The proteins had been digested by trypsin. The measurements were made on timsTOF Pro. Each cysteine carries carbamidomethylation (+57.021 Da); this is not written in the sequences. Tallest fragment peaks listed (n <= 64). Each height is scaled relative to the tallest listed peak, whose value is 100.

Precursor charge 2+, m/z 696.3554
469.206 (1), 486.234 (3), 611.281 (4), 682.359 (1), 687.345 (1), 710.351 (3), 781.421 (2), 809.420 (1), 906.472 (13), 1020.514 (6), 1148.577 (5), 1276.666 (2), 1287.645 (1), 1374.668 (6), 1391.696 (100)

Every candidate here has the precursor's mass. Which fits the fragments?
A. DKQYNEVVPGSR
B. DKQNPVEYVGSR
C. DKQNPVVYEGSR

Choice C, DKQNPVVYEGSR. Ion types: b and y; matched: 3 for A, 8 for B and 10 for C.

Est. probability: 0.99
Peak identities: b4-NH3 at 469.206, b4 at 486.234, y5 at 611.281, b6 at 682.359, p-H2O++ at 687.345, y6 at 710.351, b7 at 781.421, y7 at 809.420, y8 at 906.472, y9 at 1020.514, y10 at 1148.577, y11 at 1276.666, p at 1391.696